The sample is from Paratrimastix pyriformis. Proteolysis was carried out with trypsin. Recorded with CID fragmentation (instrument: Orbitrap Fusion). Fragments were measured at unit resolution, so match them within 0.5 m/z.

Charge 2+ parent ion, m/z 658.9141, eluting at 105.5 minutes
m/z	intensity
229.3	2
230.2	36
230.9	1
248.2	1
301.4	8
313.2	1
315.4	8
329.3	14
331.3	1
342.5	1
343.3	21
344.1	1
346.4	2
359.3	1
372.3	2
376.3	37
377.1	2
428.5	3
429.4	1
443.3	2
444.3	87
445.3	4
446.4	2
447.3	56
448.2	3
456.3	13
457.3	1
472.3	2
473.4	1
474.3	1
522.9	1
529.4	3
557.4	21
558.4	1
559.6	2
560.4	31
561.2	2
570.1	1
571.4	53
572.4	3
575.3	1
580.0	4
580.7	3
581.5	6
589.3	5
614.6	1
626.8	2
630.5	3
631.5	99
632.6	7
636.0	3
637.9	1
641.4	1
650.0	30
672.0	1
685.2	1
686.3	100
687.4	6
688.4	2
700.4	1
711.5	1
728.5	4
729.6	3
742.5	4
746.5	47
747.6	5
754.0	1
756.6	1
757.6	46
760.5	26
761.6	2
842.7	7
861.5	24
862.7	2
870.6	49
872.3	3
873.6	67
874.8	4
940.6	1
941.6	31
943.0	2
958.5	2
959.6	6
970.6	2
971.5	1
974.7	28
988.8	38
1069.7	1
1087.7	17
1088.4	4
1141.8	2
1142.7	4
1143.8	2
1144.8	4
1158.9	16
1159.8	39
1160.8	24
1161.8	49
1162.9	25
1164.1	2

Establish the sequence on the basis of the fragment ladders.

Precursor record: m/z 658.9141 | charge 2+ | neutral mass 1315.814 Da.

y series (read from the C-terminus; start 19.018, water plus a proton):
y1 376.3: +357.3 = K(+229.16)
y2 447.3: +71.0 = A
y3 560.4: +113.1 = L/I
y4 631.5: +71.1 = A
y5 760.5: +129.0 = E
y6 873.6: +113.1 = L/I
y7 988.8: +115.2 = D
Remaining mass between the last y ion and MH+: 328.0 = V with the terminal +229.16

Take a proton (1.007) as the start and read the b series from the N-terminus:
b1 329.3: +328.3 = V with the terminal +229.16
b2 444.3: +115.0 = D
b3 557.4: +113.1 = L/I
b4 686.3: +128.9 = E
b6 870.6: +184.3 = a gap consistent with A + L/I, or P + S
b7 941.6: +71.0 = A
Step from the last b ion to MH+ less water: 357.2 = K(+229.16)

Matched peptide: (tmt)-VDLEAIAK(tmt). Calculated mass: 1315.812 Da. Note that the steps do not separate L from I.

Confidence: firm
Assigned peaks: {"301.4": "a1", "329.3": "b1", "376.3": "y1", "444.3": "b2", "445.3": "b2 13C", "447.3": "y2", "448.2": "y2 13C", "529.4": "a3", "557.4": "b3", "558.4": "b3 13C", "560.4": "y3", "561.2": "y3 13C", "631.5": "y4", "632.6": "y4 13C", "650.0": "prec-H2O^2", "686.3": "b4", "687.4": "b4 13C", "742.5": "y5-H2O", "760.5": "y5", "761.6": "y5 13C", "870.6": "b6", "873.6": "y6", "941.6": "b7", "988.8": "y7"}